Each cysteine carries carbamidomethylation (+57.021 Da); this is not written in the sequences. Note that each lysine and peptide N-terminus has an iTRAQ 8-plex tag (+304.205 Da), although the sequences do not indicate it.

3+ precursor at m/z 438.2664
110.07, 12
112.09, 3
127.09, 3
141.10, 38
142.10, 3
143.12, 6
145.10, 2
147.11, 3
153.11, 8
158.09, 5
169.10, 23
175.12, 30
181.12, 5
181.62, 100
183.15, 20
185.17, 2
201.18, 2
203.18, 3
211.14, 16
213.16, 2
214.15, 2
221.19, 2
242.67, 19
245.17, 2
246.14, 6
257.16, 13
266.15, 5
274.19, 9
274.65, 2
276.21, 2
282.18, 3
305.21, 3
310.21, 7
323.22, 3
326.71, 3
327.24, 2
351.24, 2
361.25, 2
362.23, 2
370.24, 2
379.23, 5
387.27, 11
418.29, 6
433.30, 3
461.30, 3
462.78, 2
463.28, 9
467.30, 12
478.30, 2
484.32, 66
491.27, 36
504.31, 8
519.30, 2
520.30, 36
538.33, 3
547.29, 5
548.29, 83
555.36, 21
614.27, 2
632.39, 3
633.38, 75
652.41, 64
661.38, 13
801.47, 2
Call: GVAEPALPRV - uncertain, 45% or GVAEAPPLRV - outside chance, 20% or GVAEAPLPRV - outside chance, 10%
The peaks leave doubt about the order of one residue pair.
What each peak is (best match):
immonium R-17 112.09
y4^2 242.67
y2-17 257.16
y2 274.19
int. PAL 282.18
y6^2 326.71
b1 362.23
int. PALP 379.23
y4-17 467.30
y4 484.32
y5-17 538.33
y5 555.36
a4 633.38
y6 652.41
b4 661.38

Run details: The sample was taken from Capra hircus. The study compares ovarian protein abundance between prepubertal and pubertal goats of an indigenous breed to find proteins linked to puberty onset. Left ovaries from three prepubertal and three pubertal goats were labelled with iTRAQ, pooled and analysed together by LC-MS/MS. The proteins had been digested by trypsin. Acquired on Q Exactive HF.